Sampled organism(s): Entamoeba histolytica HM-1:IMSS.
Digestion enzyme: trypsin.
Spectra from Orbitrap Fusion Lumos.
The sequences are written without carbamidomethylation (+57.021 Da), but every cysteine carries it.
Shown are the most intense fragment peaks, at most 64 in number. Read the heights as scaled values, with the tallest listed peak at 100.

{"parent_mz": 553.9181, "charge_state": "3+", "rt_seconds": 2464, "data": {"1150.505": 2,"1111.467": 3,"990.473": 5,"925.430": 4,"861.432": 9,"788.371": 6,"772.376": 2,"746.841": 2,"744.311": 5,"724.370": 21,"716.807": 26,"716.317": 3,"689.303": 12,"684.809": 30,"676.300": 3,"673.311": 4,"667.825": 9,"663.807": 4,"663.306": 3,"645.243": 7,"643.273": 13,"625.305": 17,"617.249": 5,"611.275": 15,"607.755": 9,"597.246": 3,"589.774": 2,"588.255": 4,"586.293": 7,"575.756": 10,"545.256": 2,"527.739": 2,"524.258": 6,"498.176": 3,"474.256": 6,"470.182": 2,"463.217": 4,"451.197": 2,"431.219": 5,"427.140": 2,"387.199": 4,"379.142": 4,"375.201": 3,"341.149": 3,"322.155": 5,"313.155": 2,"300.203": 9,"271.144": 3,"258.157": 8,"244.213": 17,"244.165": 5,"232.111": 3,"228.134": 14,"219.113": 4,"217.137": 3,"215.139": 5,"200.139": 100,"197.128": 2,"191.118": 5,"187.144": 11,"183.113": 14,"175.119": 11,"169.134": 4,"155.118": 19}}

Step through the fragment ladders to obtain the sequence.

Precursor neutral mass is 1658.732 Da (m/z 553.9181, charge state 3+).

Beginning at water plus a proton (19.018), read the y ions from the C-terminus:
y1 175.119: +156.101 = R
y2 322.155: +147.036 = M(+15.99)
y3 451.197: +129.042 = E
y4 588.255: +137.058 = H
y5 689.303: +101.048 = T
y6 788.371: +99.068 = V
y7 925.430: +137.059 = H
From: last y ion; to: whole peptide (MH+); difference: 734.31 = residues not identified by this step

b-ion series, N-terminus onward, starting at 1.007 (a proton):
b2 228.134: +227.127 = perhaps A + R, or L/I + N, or Q + V (order unknown)
b3 375.201: +147.067 = F

Given the precursor mass, the b ion at 375.201 and the y ion at 925.430 break bonds that are 360.12 apart: residues not identified by this step

Result: <gap 227.127>F<gap 360.12>HVTHEM(ox)R, incomplete where a mass is shown.

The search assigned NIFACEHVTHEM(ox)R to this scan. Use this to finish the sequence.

- NI: calculated 227.127, observed 227.127
- AC(cam)E: calculated 360.110, observed 360.12
The peptide's calculated mass is 1658.729 Da.

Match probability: 0.99
Peak identities: 175.119 -> y1 +R, 322.155 -> y2 +M(ox), 451.197 -> y3 +E, 588.255 -> y4 +H, 689.303 -> y5 +T, 788.371 -> y6 +V, 925.430 -> y7 +H, 463.217 -> y7²⁺, 527.739 -> y8²⁺ +E, 607.755 -> y9²⁺ +C, 643.273 -> y10²⁺ +A, 716.807 -> y11²⁺ +F, 228.134 -> b2 +NI, 375.201 -> b3 +F, 258.157 -> y2-CH4SO, 387.199 -> y3-CH4SO, 524.258 -> y4-CH4SO, 625.305 -> y5-CH4SO, 724.370 -> y6-CH4SO, 861.432 -> y7-CH4SO, 431.219 -> y7-CH4SO²⁺, 990.473 -> y8-CH4SO, 1150.505 -> y9-CH4SO, 575.756 -> y9-CH4SO²⁺, 611.275 -> y10-CH4SO²⁺, 684.809 -> y11-CH4SO²⁺, 200.139 -> a2, 191.118 -> FA-CO internal, 219.113 -> FA internal, 379.142 -> FAC internal, 427.140 -> CEH internal, 498.176 -> ACEH internal